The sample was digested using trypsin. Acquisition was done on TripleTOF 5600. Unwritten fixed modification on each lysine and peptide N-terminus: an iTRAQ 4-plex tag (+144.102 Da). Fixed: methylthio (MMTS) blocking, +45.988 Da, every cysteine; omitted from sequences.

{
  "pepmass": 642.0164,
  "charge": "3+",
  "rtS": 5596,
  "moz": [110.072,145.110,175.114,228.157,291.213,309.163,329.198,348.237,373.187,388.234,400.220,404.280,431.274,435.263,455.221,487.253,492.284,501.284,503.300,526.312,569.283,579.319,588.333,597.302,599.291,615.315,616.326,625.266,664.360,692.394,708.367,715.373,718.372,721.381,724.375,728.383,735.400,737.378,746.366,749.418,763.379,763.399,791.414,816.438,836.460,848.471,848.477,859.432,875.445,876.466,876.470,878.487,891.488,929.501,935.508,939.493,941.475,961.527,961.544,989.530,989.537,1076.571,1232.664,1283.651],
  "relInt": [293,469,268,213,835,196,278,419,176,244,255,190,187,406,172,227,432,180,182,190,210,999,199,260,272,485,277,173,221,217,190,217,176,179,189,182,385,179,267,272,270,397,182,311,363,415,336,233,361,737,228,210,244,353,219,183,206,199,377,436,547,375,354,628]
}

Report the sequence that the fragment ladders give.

Precursor m/z 642.0164, charge 3+, neutral mass 1923.027 Da.

y series, C-terminal end first, starting from the mass of water plus a proton (19.018):
y1 291.213: +272.195 = K(+144.10)
y2 348.237: +57.024 = G
y3 435.263: +87.026 = S
y4 492.284: +57.021 = G
y5 579.319: +87.035 = S
y6 692.394: +113.075 = L/I
y7 749.418: +57.024 = G
y8 836.460: +87.042 = S
y9 935.508: +99.048 = V
How far from the last y ion to MH+? 988.53 = residues left unassigned

In the b series, reading runs from the N-terminus and begins at a proton (1.007):
b? 501.284: +500.277 = residues left unassigned
b? 616.326: +115.042 = D
b? 763.379: +147.053 = F
b? 876.470: +113.091 = L/I
b? 989.537: +113.067 = L/I
b? 1232.664: +243.127 = a gap, perhaps R + S

These singly charged ions give only part of the sequence: [500.277 Da]DFLLVSGLSGSGK. L is written for L/I.

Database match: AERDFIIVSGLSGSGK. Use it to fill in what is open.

Gap 500.277 -> [iTRAQ4plex]-AER (500.283)
Peptide mass: 1923.067 Da (calculated).

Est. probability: 99%
Fragment matches: 145.110: intact tag | 291.213: y1 | 348.237: y2 | 373.187: b5-H2O++ | 435.263: y3 | 492.284: y4 | 501.284: b3 | 579.319: y5 | 588.333: b9++ | 599.291: b4-NH3 | 616.326: b4 | 664.360: b11-H2O++ | 692.394: y6 | 708.367: b12-NH3++ | 746.366: b5-NH3 | 749.418: y7 | 763.379: b5 | 836.460: y8 | 848.471: a6 | 859.432: b6-NH3 | 876.470: b6 | 935.508: y9 | 961.544: a7 | 989.537: b7 | 1232.664: b10